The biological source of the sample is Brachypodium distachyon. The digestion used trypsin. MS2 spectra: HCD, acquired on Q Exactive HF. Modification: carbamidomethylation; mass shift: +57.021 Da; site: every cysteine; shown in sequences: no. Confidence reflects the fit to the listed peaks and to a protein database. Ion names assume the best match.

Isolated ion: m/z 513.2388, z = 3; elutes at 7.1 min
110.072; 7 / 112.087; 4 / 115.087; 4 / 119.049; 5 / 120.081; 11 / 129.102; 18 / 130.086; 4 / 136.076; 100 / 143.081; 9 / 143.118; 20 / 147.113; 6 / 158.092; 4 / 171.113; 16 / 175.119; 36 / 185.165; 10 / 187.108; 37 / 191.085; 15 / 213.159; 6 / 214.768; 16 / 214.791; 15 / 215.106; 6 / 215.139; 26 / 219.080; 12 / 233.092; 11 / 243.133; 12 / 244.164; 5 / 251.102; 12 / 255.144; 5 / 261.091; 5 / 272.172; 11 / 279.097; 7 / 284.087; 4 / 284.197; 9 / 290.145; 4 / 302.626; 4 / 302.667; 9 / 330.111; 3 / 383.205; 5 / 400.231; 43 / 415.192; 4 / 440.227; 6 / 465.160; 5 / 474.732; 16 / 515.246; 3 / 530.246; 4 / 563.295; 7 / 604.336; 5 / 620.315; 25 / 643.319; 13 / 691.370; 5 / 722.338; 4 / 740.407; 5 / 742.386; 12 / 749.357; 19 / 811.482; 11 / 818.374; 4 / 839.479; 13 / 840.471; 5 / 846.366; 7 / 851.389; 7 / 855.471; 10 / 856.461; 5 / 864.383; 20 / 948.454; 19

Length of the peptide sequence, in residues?
The peptide has 13 residues.

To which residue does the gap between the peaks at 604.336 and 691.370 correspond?
The residue matching the gap of 87.034 is serine (S), residue mass 87.032.

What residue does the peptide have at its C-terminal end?
Arginine [R].

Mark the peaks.
175.12 y1 +R, 290.15 y2 +D, 604.34 y5 +SVK, 691.37 y6 +S, 948.45 y8 +PC, 474.73 y8^2, 243.13 b2 +LE, 158.09 y1-NH3, 400.23 y3-H2O, 530.25 y9-H2O^2, 215.14 a2, 112.09 imm R-NH3

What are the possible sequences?
LESMEPCSSVKDR (prob. 99%)